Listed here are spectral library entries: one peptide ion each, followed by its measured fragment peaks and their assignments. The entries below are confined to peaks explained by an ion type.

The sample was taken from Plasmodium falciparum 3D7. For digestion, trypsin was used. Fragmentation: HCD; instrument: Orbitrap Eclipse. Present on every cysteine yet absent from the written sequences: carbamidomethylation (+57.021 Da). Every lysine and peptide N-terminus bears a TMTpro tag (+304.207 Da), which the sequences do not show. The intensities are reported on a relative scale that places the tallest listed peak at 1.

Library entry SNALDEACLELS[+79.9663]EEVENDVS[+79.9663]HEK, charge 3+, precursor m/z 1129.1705
(110.0714 0.115) [imm H]
(229.1183 0.099) [internal-LD]
(244.0931 0.095) [internal-EN]
(245.0772 0.092) [internal-DE]
(305.2148 0.462) [whole tag]
(392.2470 0.095) [b1]
(393.7258 0.085) [y4-H3PO4++]
(451.3208 1.000) [y1]
(506.2899 0.183) [b2]
(577.3276 0.414) [b3]
(580.3638 0.268) [y2]
(690.4122 0.260) [b4]
(786.4459 0.109) [y4-H3PO4]
(805.4384 0.447) [b5]
(885.5137 0.122) [y5-H3PO4]
(934.4835 0.220) [b6]
(1005.5173 0.271) [b7]
(1165.5508 0.144) [b8]
(1243.6184 0.110) [y8-H3PO4]
Estimated probability: 99%

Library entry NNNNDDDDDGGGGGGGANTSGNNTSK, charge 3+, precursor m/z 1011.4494
(172.0714 0.084) [internal-GN]
(186.0874 0.107) [internal-AN]
(216.0979 0.203) [internal-NT]
(229.0932 0.132) [internal-NN]
(243.1089 0.109) [internal-GAN]
(286.1147 0.083) [internal-GNN]
(305.2145 0.190) [whole tag]
(419.2582 0.254) [b1]
(451.3208 0.708) [y1]
(533.3015 0.219) [b2]
(538.3527 1.000) [y2]
(639.4007 0.537) [y3]
(647.3448 0.252) [b3]
(736.4188 0.177) [y4-NH3]
(753.4432 0.395) [y4]
(761.3871 0.286) [b4]
(850.4622 0.105) [y5-NH3]
(867.4858 0.139) [y5]
(876.4136 0.242) [b5]
(907.4813 0.167) [y6-NH3]
(924.5073 0.341) [y6]
(991.4417 0.185) [b6]
(994.5154 0.139) [y7-NH3]
(1095.5623 0.109) [y8-NH3]
(1106.4697 0.170) [b7]
(1112.5862 0.167) [y8]
(1204.4678 0.082) [b8-NH3]
(1221.4938 0.258) [b8]
(1226.6300 0.098) [y9]
(1319.4962 0.128) [b9-NH3]
(1336.5233 0.278) [b9]
(1393.5441 0.142) [b10]
(1450.5627 0.170) [b11]
Estimated probability: 99%

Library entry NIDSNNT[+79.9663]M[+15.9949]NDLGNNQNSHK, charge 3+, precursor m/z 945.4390
(110.0712 0.167) [imm H]
(225.0980 0.074) [internal-SH]
(229.0928 0.072) [internal-NN]
(294.6932 0.077) [y2++]
(305.2142 0.440) [whole tag]
(391.2619 0.097) [a1]
(419.2572 0.554) [b1]
(451.3199 1.000) [y1]
(504.3452 0.084) [a2]
(532.3411 0.339) [b2]
(588.3783 0.442) [y2]
(647.3683 0.650) [b3]
(675.4111 0.309) [y3]
(734.4001 0.186) [b4]
(789.4535 0.224) [y4]
(848.4429 0.331) [b5]
(900.4877 0.072) [y5-NH3]
(962.4849 0.489) [b6]
(1031.5553 0.085) [y6]
(1045.5220 0.262) [b7-H3PO4]
(1185.5896 0.096) [y8-NH3]
(1202.6174 0.106) [y8]
Estimated probability: 99%

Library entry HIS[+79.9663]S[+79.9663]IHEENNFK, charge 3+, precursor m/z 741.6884
(110.0713 1.000) [imm H]
(267.1087 0.195) [internal-HE]
(305.2145 0.341) [whole tag]
(414.2784 0.277) [a1]
(442.2735 0.836) [b1]
(451.3200 0.708) [y1]
(555.3575 0.437) [b2]
(598.3885 0.382) [y2]
(712.4314 0.227) [y3]
(826.4743 0.270) [y4]
(955.5167 0.228) [y5]
(1084.5596 0.205) [y6]
(1085.5619 0.263) [y6 iso1]
Estimated probability: 99%

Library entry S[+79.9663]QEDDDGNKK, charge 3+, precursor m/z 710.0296
(305.2148 0.820) [whole tag]
(451.3212 0.764) [y1]
(502.2956 0.173) [b2-H3PO4]
(527.8484 0.645) [y4++]
(585.3617 0.166) [y5++]
(677.3721 1.000) [parent-H3PO4+++]
(746.3657 0.251) [b4-H3PO4]
(861.3930 0.237) [b5-H3PO4]
(976.4191 0.427) [b6-H3PO4]
Estimated probability: 99%